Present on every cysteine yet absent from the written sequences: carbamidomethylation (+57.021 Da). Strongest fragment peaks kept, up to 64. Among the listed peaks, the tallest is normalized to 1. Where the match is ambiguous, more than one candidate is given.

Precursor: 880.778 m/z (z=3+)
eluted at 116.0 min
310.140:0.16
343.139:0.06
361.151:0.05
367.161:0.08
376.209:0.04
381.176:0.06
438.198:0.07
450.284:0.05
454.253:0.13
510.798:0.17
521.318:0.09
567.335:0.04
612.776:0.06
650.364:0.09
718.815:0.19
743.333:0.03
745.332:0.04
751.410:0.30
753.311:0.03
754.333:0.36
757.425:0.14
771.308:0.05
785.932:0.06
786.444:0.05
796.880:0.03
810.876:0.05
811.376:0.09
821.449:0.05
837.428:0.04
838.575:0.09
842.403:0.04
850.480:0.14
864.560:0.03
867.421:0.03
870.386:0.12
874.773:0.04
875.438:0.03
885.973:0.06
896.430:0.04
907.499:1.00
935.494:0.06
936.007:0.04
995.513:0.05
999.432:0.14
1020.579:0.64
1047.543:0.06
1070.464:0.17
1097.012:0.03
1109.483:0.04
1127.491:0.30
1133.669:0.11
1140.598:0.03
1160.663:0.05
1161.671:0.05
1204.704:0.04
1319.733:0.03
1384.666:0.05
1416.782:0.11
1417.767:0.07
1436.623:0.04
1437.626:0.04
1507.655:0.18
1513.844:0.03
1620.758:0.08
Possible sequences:
1. SSWWSHVEAGPPDAILGVTEAFKR: 99%
Modifications: none; Monoisotopic mass: 2639.3132 Da; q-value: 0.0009; Protein: Aspartate aminotransferase (NEMVEDRAFT_v1g86861, A7RMR5); Protein positions: 8-31; Species: Nematostella vectensis; Termini: one end was not made by the enzyme; Order not shown by the fragments: S1-W3, S5-V7, F22-R24
Fragment ions: int(PPD) (310.140), b3-H2O (343.139), b3 (361.151), int(GPPD) (367.161), y6++ (376.209), int(PPDA) (381.176), y3 (450.284), y8++ (454.253), y9++ (510.798), y4 (521.318), y10++ (567.335), b11++ (612.776), y5 (650.364), b13++ (718.815), b14-H2O++ (745.332), y6 (751.410), b6-H2O (753.311), b14++ (754.333), y14++ (757.425), y15++ (785.932), b15++ (810.876), b15++ M+1 (811.376), y16++ (821.449), y7 (850.480), b16++ (867.421), b7 (870.386), parent-H2O+++ (874.773), y17++ (885.973), y8 (907.499), y19-NH3++ (995.513), b8 (999.432), y9 (1020.579), y20++ (1047.543), b9 (1070.464), b10-H2O (1109.483), b10 (1127.491), y10 (1133.669), y21++ (1140.598), y11 (1204.704), y12 (1319.733), y13 (1416.782), b13 (1436.623), b13 M+1 (1437.626), b14 (1507.655), y14 (1513.844), b15 (1620.758)

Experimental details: Origin (species): Nematostella vectensis. The digesting enzyme was trypsin. Which instrument and fragmentation? Q Exactive and HCD.